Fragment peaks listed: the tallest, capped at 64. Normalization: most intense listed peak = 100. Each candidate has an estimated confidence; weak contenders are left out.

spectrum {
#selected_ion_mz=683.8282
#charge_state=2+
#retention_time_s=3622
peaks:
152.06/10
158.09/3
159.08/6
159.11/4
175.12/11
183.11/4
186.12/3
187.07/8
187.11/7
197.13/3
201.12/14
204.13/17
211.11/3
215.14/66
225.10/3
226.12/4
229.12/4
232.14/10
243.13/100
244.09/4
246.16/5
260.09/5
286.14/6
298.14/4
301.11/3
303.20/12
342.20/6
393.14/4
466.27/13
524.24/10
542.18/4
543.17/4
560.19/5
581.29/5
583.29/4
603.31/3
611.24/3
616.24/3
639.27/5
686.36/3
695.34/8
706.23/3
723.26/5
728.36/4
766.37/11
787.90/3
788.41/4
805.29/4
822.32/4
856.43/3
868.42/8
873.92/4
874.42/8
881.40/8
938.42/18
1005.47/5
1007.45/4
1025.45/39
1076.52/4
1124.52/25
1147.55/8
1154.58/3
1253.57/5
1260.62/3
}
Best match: IEVSGDANDYVGK, 99%
Modified residues: none
Chemical formula: C58H91N15O23
Calculated monoisotopic mass: 1365.6412 Da
Precursor mass error: +0.5 ppm
Explained intensity: 67%
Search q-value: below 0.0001
Organism: Ruegeria pomeroyi
Precursor neutral mass: 1365.642 Da
Fragment matches: 204.13 y2, 303.20 y3, 466.27 y4, 581.29 y5, 766.37 y7, 881.40 y8, 938.42 y9, 1025.45 y10, 1124.52 y11, 1253.57 y12, 243.13 b2, 342.20 b3, 186.12 y2-H2O, 187.11 y2-NH3, 1007.45 y10-H2O, 215.14 a2, 159.08 int. DA-CO, 187.07 int. DA, 201.12 int. EV-CO, 211.11 int. EV-H2O, 229.12 int. EV, 244.09 int. GDA, 260.09 int. SGD, 301.11 int. DAN, 393.14 int. NDY

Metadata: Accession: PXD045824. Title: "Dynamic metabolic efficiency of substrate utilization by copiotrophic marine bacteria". Organisms in this study: Alteromonas macleodii and Ruegeria pomeroyi DSS-3. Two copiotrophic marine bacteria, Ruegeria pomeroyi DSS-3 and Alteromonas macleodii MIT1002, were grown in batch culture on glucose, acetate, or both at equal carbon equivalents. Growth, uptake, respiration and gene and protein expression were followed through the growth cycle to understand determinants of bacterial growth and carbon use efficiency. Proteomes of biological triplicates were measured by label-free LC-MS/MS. Experimental condition: strain: DSS-3; material: cells; medium: glucose + acetate. Digestion of the proteins employed trypsin. MS/MS acquired on Orbitrap Fusion.